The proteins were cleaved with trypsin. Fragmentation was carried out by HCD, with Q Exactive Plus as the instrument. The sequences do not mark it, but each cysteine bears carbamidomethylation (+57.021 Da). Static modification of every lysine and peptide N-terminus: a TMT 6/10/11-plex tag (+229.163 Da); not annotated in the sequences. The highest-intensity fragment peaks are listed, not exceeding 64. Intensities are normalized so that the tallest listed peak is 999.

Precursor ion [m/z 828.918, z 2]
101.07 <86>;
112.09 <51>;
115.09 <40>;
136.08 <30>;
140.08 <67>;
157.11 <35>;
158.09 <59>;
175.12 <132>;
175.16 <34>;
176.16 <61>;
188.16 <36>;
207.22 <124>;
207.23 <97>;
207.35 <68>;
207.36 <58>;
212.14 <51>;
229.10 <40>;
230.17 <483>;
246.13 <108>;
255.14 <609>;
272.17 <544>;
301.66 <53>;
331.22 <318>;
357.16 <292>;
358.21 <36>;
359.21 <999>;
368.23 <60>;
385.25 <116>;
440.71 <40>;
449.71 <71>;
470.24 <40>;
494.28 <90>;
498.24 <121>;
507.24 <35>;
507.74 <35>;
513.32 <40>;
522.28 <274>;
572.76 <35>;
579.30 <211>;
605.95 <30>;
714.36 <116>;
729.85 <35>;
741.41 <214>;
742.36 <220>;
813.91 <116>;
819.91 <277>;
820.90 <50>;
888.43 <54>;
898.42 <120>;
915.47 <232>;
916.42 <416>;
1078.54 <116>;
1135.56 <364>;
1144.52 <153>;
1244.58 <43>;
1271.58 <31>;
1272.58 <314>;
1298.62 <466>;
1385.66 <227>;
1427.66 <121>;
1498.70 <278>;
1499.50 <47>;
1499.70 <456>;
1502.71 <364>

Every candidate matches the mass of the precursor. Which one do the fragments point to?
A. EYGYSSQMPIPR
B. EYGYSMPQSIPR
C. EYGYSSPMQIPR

Option C. Matched b and y ion counts: 15 for A, 13 for B and 17 for C.

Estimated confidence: 99%
Annotation: Imm-Q (101.07), Imm-R-NH3 (112.09), Imm-Y (136.08), y1-H2O (157.11), y1-NH3 (158.09), y1 (175.12), int(PM) (229.10), cleaved tag (230.17), y2-NH3 (255.14), y2 (272.17), a1 (331.22), int(PMQ) (357.16), b1 (359.21), y3-NH3 (368.23), y3 (385.25), int(PMQI) (470.24), a2 (494.28), y4 (513.32), b2 (522.28), b3 (579.30), a4 (714.36), y6 (741.41), b4 (742.36), precursor-H2O(2+) (819.91), a6 (888.43), b6-H2O (898.42), y8 (915.47), b6 (916.42), y9 (1078.54), y10 (1135.56), b8 (1144.52), a9 (1244.58), b9 (1272.58), y11 (1298.62), b10 (1385.66)